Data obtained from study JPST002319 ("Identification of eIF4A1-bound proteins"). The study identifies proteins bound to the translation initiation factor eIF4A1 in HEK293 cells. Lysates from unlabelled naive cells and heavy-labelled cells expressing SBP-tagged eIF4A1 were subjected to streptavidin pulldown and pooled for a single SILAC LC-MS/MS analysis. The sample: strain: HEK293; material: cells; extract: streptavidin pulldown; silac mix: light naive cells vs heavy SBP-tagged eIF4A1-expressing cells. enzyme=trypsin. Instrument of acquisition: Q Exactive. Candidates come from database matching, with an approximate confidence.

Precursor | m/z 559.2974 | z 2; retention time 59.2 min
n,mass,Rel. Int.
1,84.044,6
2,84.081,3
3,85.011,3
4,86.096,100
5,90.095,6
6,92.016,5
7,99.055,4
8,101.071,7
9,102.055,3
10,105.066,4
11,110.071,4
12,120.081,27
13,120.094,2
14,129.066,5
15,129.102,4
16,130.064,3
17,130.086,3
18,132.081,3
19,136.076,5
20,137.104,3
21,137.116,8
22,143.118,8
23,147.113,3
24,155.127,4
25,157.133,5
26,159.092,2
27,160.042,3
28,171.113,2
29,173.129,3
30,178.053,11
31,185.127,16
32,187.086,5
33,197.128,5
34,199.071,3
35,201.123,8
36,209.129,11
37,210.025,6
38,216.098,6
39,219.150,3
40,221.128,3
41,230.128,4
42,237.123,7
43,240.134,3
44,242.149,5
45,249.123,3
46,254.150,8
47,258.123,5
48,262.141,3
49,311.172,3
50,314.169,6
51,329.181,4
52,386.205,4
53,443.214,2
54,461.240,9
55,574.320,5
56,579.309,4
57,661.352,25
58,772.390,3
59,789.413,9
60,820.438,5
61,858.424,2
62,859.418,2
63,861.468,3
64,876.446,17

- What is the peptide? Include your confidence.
  AGLSQSLFER[Label:13C(6)15N(4)], secure, 99%

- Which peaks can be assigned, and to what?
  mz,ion
84.044,imm E-H2O
86.096,imm L/I
101.071,a2
102.055,imm E
120.081,imm F
129.066,b2
143.118,int(GL-CO)
171.113,int(GL)
173.129,int(LS-CO)
185.127,y1
201.123,int(LS)
216.098,int(SQ)
242.149,b3
311.172,b4-H2O
314.169,y2
329.181,b4
386.205,y6-H2O++
461.240,y3
574.320,y4
661.352,y5
772.390,y6-NH3
789.413,y6
858.424,y7-H2O
859.418,y7-NH3
876.446,y7

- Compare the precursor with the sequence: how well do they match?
  The expected m/z is 559.2974, making the error 0.0 ppm.

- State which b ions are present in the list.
  b2, b3 and b4.

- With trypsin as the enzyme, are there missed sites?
  Missed cleavages: none.

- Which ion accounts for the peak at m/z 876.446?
  m/z 876.446 is y7: the last 7 residues (SQSLFER), charge 1+.